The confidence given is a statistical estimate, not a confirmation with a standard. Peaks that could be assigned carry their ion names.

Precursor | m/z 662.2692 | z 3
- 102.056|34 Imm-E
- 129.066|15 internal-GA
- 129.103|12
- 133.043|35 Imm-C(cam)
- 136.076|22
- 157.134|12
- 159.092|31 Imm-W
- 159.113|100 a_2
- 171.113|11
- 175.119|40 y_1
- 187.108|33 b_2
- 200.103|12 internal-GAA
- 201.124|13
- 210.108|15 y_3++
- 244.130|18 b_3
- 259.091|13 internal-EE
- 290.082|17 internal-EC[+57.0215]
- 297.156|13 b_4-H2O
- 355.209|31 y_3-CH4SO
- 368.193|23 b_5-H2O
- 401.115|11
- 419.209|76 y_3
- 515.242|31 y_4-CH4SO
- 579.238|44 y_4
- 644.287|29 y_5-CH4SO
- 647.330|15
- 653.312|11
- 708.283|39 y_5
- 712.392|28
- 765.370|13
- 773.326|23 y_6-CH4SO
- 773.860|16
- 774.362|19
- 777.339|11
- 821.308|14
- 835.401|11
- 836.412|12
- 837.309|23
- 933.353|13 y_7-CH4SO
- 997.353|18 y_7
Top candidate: SVGAAWGTEEC[+57.0215]EEC[+57.0215]PM[+15.9949]R (confidence 99%)
Modifications: carbamidomethylation on C11, carbamidomethylation on C14 and oxidation on M16
Calculated monoisotopic mass: 1983.7761 Da
Mass error: +4.9 ppm
Explained intensity: 73%
Observed mass: 1983.786 Da
Residues the ladder does not order: S1-V2, A4-E10, C11-E12, P15-M16

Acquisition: Sample: Homo sapiens. Fragmentation: HCD.